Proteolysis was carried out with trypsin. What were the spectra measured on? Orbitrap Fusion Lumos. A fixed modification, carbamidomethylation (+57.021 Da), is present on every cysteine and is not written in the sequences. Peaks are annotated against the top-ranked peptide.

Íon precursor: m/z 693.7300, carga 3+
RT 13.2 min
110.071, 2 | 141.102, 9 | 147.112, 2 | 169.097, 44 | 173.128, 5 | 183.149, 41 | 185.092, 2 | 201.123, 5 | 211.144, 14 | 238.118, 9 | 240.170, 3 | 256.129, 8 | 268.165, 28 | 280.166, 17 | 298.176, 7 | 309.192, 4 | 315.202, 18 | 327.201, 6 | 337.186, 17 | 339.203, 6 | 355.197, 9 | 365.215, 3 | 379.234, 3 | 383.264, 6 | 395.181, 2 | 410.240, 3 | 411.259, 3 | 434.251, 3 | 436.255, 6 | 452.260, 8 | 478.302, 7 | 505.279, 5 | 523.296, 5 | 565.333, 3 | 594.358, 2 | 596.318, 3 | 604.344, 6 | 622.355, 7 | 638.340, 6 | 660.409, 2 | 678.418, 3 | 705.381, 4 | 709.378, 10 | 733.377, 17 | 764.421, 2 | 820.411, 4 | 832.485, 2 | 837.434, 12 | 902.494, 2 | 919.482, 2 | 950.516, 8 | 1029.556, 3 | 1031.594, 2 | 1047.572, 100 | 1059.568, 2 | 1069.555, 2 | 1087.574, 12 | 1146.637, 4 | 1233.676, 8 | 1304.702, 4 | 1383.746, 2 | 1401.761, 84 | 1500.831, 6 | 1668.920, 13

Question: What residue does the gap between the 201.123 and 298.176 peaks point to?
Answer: For a gap of 97.053, the match is proline (P), with residue mass 97.053.

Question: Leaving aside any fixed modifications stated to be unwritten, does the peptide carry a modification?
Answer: Nope.

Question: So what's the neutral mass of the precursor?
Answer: That works out to 2078.168 Da: (m/z − 1.00728) × 3.

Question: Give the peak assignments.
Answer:
147.112,y(1)
315.202,y(3)
452.260,y(4)
638.340,y(5)
709.378,y(6)
837.434,y(7)
950.516,y(8)
1047.572,y(9)
1146.637,y(10)
1233.676,y(11)
1304.702,y(12)
1401.761,y(13)
1500.831,y(14)
1668.920,y(16)
201.123,b(2)
298.176,b(3)
411.259,b(4)
678.418,b(7)
434.251,y(4)-H2O
820.411,y(7)-NH3
1383.746,y(13)-H2O
280.166,b(3)-H2O
660.409,b(7)-H2O
173.128,a(2)
383.264,a(4)
141.102,internal-PA-CO
169.097,internal-PA
183.149,internal-PI-CO
185.092,internal-SP
211.144,internal-PI
238.118,internal-PAS-H2O
256.129,internal-PAS
268.165,internal-PAV
339.203,internal-PLQ
355.197,internal-VPAS
365.215,internal-PAVP
379.234,internal-PIPA
395.181,internal-AWH
410.240,internal-PLQA
436.255,internal-PAVPA
478.302,internal-PIPAV
565.333,internal-PASVPL
596.318,internal-PLQAW
733.377,internal-PLQAWH
110.071,immonium H

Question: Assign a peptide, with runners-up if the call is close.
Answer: LSPIPAVPASVPLQAWHPAK - 99%

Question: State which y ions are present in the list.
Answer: y1, y3, y4, y5, y6, y7, y8, y9, y10, y11, y12, y13, y14 and y16.

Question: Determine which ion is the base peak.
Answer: m/z 1047.572 represents y(9), namely the last 9 residues (PLQAWHPAK), charge 1+.

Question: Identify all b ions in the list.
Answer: b2, b3, b4 and b7.

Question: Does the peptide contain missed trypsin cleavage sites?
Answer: There are none.